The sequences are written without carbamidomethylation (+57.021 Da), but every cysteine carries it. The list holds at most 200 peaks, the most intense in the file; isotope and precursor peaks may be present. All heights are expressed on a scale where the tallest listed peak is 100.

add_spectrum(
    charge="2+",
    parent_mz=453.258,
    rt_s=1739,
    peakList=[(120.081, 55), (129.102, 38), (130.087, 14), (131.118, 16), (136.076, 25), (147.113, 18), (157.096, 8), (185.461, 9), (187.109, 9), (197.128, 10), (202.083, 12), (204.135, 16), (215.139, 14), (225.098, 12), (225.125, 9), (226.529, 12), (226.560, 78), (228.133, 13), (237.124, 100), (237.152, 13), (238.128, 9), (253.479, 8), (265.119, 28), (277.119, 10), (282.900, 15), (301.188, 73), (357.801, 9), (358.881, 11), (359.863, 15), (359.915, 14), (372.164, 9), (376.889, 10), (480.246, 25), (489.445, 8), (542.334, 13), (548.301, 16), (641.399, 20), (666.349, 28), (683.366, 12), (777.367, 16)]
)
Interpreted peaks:
147.113: y1 +K
204.135: y2 +G
301.188: y3 +P
542.334: y6 +GAL
641.399: y7 +V
265.119: b2 +TY
129.102: y1-H2O
130.087: y1-NH3
187.109: y2-NH3
237.124: a2
228.133: internal VGA
136.076: imm Y
238.128: a2 M+1
Plausible peptides: {"TYVGALPGK": 0.99}
Calculated monoisotopic mass: 904.5018 Da | Bonds covered: 5 of 8 | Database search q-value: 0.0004 | Observed mass: 904.501 Da

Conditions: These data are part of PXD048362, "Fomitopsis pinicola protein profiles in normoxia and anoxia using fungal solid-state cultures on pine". The sample material stems from Fomitopsis pinicola. The protease here was trypsin. Which instrument? Orbitrap Exploris 480.